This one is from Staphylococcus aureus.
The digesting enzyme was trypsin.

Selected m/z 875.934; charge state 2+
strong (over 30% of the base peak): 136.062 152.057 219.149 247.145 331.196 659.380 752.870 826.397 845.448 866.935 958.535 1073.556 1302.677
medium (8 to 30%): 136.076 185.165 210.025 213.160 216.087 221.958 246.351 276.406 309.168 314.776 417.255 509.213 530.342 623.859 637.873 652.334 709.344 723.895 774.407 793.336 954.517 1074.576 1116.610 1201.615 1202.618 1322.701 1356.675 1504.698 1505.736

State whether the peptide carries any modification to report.
Nope.

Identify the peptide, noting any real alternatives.
VFSDTQDIADELKNR
Estimated probability: 0.99

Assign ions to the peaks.
417.26 y3 | 530.34 y4 | 659.38 y5 | 774.41 y6 | 845.45 y7 | 958.54 y8 | 1073.56 y9 | 1201.62 y10 | 1302.68 y11 | 709.34 y12++ | 1504.70 y13 | 752.87 y13++ | 826.40 y14++ | 247.15 b2 | 793.34 b7 | 219.15 a2 | 866.94 p-H2O++ | 1202.62 y10 M+1

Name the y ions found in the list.
y3, y4, y5, y6, y7, y8, y9, y10, y11, y12, y13 and y14.

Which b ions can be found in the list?
b2 and b7.

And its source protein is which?
Cell division protein SepF (sepF, Q9ZHA2), residues 107 to 121.